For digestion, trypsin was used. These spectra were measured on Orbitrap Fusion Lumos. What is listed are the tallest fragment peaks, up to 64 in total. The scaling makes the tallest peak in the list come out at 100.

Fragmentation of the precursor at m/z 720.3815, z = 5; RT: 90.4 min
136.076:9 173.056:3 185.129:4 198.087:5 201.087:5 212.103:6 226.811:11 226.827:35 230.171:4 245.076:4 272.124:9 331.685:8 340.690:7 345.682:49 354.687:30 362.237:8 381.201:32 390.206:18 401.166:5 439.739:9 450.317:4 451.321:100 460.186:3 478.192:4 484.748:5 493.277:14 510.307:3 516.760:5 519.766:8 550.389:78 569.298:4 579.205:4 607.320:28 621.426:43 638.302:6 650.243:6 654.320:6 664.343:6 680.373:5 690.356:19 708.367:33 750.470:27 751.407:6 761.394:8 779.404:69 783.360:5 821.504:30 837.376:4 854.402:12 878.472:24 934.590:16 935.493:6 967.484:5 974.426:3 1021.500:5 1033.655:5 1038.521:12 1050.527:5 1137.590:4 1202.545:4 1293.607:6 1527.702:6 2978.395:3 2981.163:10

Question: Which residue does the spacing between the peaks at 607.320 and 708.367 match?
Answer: The spacing of 101.047 matches threonine (T), whose residue mass is 101.048.

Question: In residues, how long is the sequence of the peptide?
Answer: The peptide has 31 residues.

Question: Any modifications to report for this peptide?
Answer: Yes. On the peptide: a TMTpro tag on the N-terminus and a TMTpro tag on K31.

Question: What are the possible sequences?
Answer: (+304.21)-GMNTAVGDEGGYAPNLGSNAEALAVIAEAVK(+304.21) (very high)

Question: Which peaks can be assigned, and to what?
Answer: 136.076 immonium Y, 173.056 int(GD), 185.129 int(AL), 201.087 int(AE), 212.103 int(PN), 245.076 int(DE), 272.124 int(VGD), 362.237 b1, 401.166 int(VGDE), 451.321 y1, 493.277 b2, 550.389 y2, 607.320 b3, 621.426 y3, 680.373 a4, 690.356 b4-H2O, 708.367 b4, 750.470 y4, 751.407 a5, 761.394 b5-H2O, 779.404 b5, 821.504 y5, 878.472 b6, 934.590 y6, 935.493 b7, 1033.655 y7, 1050.527 b8, 1293.607 b11, 1527.702 b13

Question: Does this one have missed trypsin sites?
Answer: Missed sites: 0.

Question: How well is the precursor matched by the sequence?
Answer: Against the calculated m/z of 720.3801, the error is +1.9 ppm.

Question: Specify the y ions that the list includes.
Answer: y1, y2, y3, y4, y5, y6 and y7.

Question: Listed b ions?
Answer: b1, b2, b3, b4, b5, b6, b7, b8, b11 and b13.